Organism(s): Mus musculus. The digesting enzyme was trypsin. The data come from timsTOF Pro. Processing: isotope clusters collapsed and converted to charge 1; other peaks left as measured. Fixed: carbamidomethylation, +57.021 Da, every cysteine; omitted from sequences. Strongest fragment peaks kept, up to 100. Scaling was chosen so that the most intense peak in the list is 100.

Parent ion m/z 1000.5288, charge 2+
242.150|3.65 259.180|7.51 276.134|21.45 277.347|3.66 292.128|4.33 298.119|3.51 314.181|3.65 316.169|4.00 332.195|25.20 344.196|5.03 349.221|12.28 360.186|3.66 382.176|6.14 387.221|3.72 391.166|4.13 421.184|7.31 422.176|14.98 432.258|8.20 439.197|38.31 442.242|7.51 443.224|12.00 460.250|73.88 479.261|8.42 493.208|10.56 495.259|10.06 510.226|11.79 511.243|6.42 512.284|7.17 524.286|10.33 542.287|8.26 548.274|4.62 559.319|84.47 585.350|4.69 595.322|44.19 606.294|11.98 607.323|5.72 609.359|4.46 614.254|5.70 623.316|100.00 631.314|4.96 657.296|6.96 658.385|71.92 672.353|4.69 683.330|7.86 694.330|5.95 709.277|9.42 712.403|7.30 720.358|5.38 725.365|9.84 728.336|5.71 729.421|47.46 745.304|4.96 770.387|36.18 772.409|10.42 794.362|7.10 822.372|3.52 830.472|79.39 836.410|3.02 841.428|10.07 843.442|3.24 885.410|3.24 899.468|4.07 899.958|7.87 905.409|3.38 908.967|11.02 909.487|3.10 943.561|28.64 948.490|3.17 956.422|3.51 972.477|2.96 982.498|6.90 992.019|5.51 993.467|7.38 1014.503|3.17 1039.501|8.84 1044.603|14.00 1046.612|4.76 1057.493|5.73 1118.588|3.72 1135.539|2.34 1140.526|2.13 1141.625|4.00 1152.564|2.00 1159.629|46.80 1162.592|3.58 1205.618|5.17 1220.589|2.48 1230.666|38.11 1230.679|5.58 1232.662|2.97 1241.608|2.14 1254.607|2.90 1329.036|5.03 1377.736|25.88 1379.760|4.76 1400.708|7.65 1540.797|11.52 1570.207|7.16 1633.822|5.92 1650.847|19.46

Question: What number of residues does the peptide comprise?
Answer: 18 residues.

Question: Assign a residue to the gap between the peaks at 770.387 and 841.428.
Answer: It works out to 71.041, which fits alanine (A) (residue mass 71.037).

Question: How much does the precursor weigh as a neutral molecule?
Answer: That works out to 1999.043 Da: (m/z − 1.00728) × 2.

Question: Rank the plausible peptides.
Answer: ALFQYFADTLTAVVQNAK
Certainty: 99%
Runners-up: -

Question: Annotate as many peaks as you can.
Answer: 623.316 [b_5] | 559.319 [y_5] | 830.472 [y_8] | 460.250 [b_4] | 658.385 [y_6] | 729.421 [y_7] | 1159.629 [y_11] | 595.322 [a_5] | 439.197 [int(FQY)] | 1230.666 [y_12] | 770.387 [b_6] | 943.561 [y_9] | 1377.736 [y_13] | 332.195 [b_3] | 276.134 [int(FQ)] | 1650.847 [b_15-H2O] | 1044.603 [y_10] | 443.224 [b_4-NH3] | 606.294 [b_5-NH3] | 1540.797 [b_14] | 841.428 [b_7] | 542.287 [y_5-NH3] | 432.258 [a_4] | 899.958 [y_16-NH3++] | 442.242 [b_4-H2O] | 712.403 [y_7-NH3] | 382.176 [int(YFA)] | 1057.493 [b_9] | 607.323 [y_12-NH3++] | 992.019 [precursor-NH3++] | 292.128 [int(QY)] | 899.468 [y_16-H2O++] | 1141.625 [y_11-H2O] | 387.221 [int(TLTA)] | 314.181 [b_3-H2O] | 1254.607 [b_11-NH3] | 1152.564 [b_10-H2O]

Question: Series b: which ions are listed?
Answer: b3, b4, b5, b6, b7, b9 and b14.

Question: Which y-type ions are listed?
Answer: y5, y6, y7, y8, y9, y10, y11, y12 and y13.

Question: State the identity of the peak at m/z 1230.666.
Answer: m/z 1230.666 corresponds to y_12, i.e. the last 12 residues (ADTLTAVVQNAK), charge 1+.